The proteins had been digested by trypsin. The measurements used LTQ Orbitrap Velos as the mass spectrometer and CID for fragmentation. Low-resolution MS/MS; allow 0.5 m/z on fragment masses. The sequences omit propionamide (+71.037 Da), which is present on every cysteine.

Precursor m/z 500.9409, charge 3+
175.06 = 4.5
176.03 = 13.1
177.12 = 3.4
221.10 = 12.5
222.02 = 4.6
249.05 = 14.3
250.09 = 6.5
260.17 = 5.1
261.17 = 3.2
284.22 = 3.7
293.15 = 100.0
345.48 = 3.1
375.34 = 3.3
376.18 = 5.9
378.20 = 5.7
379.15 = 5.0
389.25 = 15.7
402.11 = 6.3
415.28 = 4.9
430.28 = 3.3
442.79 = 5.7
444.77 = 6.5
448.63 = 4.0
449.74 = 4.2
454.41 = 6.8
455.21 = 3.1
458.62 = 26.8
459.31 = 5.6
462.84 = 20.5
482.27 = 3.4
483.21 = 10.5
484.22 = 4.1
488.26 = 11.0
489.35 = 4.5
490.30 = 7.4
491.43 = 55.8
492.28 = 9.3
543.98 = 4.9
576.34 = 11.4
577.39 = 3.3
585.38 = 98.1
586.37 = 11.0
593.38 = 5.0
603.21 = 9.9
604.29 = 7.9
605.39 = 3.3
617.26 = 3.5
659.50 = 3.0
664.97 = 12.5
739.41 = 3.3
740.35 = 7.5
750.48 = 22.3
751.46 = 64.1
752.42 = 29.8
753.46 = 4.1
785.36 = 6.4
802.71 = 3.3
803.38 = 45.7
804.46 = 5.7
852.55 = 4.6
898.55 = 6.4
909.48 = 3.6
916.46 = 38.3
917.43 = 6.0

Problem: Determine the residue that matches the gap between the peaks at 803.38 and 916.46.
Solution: Peak-to-peak difference 113.08; matches leucine or isoleucine (L/I), residue mass 113.08.

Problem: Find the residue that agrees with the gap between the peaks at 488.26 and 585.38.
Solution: Delta = 97.12; match: proline (P) (residue mass 97.05).

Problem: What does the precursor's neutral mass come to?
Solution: 1499.801 Da, i.e. (m/z − 1.00728) × 3.

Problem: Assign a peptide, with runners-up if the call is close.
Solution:
- ATLEAMEGLPVTIR, 99%

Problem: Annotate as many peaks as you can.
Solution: {"y(1)": 175.06, "y(5)^2+": 293.15, "y(7)^2+": 378.20, "y(3)": 389.25, "b(4)": 415.28, "y(8)^2+": 442.79, "b(9)^2+": 458.62, "y(4)": 488.26, "y(4) isotope": 489.35, "y(10)^2+": 543.98, "y(5)": 585.38, "y(5) isotope": 586.37, "b(6)": 617.26, "y(12)^2+": 664.97, "b(8)-18": 785.36, "b(8)": 803.38, "b(8) isotope": 804.46, "b(9)": 916.46, "b(9) isotope": 917.43}

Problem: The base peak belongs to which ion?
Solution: For m/z 293.15, the assignment is y(5)^2+: the last 5 residues (PVTIR), charge 2+.

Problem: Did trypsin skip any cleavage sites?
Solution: It has none.

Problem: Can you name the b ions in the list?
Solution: b4, b6, b8 and b9.